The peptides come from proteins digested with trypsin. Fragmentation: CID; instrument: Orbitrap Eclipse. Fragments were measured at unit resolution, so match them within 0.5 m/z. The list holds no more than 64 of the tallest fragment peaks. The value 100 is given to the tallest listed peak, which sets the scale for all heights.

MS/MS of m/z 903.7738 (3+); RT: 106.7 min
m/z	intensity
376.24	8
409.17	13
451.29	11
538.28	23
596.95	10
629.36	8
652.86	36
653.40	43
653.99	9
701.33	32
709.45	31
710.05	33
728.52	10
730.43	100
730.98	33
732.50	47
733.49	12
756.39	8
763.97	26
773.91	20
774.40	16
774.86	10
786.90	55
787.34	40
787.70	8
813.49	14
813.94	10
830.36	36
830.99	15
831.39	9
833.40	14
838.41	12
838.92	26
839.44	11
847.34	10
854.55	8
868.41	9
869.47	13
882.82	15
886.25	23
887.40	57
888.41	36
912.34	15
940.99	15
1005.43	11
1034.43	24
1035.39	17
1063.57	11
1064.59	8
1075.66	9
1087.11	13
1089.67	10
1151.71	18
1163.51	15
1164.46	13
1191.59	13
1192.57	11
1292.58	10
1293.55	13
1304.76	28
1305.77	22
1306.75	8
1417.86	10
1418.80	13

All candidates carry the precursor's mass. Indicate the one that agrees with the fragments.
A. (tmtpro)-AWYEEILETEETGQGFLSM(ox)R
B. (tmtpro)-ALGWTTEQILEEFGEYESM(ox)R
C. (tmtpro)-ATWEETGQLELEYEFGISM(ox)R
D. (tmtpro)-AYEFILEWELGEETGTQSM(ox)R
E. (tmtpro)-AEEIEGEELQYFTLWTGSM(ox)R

Result: B, (tmtpro)-ALGWTTEQILEEFGEYESM(ox)R.

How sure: 99%
Annotation: 887.40 (y7), 732.50 (b4), 830.36 (y6), 652.86 (b9(2+)), 701.33 (y5), 709.45 (b10(2+)), 1304.76 (b9), 1034.43 (y8), 538.28 (y4), 1305.77 (b9 isotope), 773.91 (b11(2+)), 1035.39 (y8 isotope), 912.34 (b13(2+)), 940.99 (b14(2+)), 1163.51 (y9), 833.40 (b5), 1191.59 (b8), 1164.46 (y9 isotope), 409.17 (y3), 733.49 (b4 isotope), 838.41 (b12(2+)), 1063.57 (b7), 1192.57 (b8 isotope), 1292.58 (y10), 1417.86 (b10), 1064.59 (b7 isotope), 376.24 (b1)